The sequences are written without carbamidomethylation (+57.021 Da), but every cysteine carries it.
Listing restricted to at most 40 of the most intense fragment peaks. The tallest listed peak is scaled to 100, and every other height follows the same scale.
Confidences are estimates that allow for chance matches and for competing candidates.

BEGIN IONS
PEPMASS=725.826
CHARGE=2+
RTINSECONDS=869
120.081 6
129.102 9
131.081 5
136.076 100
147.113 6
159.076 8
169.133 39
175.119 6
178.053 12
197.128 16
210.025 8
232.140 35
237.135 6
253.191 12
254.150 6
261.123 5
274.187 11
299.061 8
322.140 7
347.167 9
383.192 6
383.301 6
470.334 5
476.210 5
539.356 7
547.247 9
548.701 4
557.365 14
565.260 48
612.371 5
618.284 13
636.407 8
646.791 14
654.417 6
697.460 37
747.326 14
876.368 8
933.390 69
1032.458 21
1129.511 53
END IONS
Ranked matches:
* SAYPVGEEAAEDGR, probability 99%
Calculated monoisotopic mass: 1449.6372 Da | Share of listed intensity explained: 75% | Bonds covered: 12 of 13 | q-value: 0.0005 | From protein: Growth/differentiation factor 9 (GDF9, O60383) | Location: 298-311 | Organism: Homo sapiens | Observed mass: 1449.637 Da | Termini: one end was not made by the enzyme | Order not fixed by the main ion series: S1-A2
Identified fragments: y1 = 175.12; y2 = 232.14; y3 = 347.17; y4 = 476.21; y5 = 547.25; y6 = 618.28; y7 = 747.33; y8 = 876.37; y9 = 933.39; y10 = 1032.46; y11 = 1129.51; y11(2+) = 565.26; y12(2+) = 646.79; b2 = 159.08; b3 = 322.14; a2 = 131.08; internal-PV-CO = 169.13; internal-PV = 197.13; internal-PVG = 254.15; internal-YP = 261.12; internal-PVGE = 383.19; imm. Y = 136.08

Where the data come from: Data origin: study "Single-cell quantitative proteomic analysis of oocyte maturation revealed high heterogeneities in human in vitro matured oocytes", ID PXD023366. This one is from Homo sapiens. Sample conditions: material: oocyte (single cell); time: metaphase II; treatment: in vitro maturation. Proteolysis was carried out with trypsin. Note that the data were acquired on Q Exactive HF with HCD fragmentation.